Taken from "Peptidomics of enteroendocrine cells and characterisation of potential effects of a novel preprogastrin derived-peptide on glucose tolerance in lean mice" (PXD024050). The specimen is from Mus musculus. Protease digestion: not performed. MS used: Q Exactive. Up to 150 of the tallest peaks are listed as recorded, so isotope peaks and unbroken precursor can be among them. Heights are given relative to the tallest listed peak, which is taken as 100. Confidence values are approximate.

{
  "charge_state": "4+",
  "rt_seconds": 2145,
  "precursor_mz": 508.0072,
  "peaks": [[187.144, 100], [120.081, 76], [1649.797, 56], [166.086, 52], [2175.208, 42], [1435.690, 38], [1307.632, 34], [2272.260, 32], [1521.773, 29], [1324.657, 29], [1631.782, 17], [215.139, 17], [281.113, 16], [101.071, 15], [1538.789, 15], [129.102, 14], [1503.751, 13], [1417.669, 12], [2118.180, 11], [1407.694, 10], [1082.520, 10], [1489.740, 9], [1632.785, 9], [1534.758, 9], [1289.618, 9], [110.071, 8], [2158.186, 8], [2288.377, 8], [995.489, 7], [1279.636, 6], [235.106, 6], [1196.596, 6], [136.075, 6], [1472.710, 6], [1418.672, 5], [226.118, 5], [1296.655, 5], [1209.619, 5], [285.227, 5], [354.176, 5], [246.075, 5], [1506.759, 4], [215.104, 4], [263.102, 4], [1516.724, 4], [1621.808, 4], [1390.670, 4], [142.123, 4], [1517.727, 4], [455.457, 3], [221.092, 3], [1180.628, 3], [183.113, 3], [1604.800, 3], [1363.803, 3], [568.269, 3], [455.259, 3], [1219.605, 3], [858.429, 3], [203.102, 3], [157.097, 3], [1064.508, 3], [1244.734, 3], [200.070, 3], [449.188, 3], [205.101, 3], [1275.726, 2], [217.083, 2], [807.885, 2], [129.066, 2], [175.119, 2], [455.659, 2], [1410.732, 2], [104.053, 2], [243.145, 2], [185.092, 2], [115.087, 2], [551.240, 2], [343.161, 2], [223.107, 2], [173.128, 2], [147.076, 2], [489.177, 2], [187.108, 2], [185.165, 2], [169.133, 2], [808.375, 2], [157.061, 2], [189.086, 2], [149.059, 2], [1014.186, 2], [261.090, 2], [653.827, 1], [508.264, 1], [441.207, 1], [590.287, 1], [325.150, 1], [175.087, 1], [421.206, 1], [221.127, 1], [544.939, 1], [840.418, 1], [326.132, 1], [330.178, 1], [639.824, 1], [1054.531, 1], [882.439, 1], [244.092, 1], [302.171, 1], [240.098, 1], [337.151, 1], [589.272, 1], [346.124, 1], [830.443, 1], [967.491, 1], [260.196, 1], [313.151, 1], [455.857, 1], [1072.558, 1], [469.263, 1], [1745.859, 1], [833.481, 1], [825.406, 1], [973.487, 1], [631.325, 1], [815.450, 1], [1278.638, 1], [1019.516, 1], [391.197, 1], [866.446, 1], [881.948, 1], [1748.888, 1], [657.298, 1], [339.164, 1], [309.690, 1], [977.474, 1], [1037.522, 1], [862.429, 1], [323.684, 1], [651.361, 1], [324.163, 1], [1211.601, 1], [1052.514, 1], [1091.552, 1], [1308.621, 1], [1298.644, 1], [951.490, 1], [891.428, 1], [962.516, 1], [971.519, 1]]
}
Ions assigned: {"166.086": "y1+ +F", "281.113": "y2+ +D", "215.139": "b2+ +TI", "302.171": "b3+ +S", "973.487": "b8+", "1072.558": "b9+ +V", "1209.619": "b10+ +H", "1296.655": "b11+ +S", "1521.773": "b13+ +PQ", "1748.888": "b15+ +QV", "263.102": "y2-H2O+", "1278.638": "b11-H2O+", "1279.636": "b11-NH3+", "639.824": "b11-H2O++", "1503.751": "b13-H2O+", "187.144": "a2+", "157.097": "internal SP-CO", "185.092": "internal SP", "187.108": "internal VD-CO", "189.086": "internal SE-CO", "215.104": "internal VD", "217.083": "internal SE", "226.118": "internal PQ", "313.151": "internal SPQ", "324.163": "internal VHS", "343.161": "internal QVD", "346.124": "internal SEE", "354.176": "internal PQQ", "441.207": "internal SPQQ", "568.269": "internal PQQVD", "101.071": "Imm-Q", "110.071": "Imm-H", "120.081": "Imm-F"}
Leading candidate: TISEEERKVHSPQQVDF
Certainty: 0.90
Modifications: none
Elemental formula: C87H137N25O31
Matched intensity: 41%
Backbone bonds with an ion: 9 of 16
Protein: Myosin light chain kinase, smooth muscle (Mylk, Q6PDN3)
Location: 925-941
Taxon: Mus musculus
Precursor neutral mass: 2028.000 Da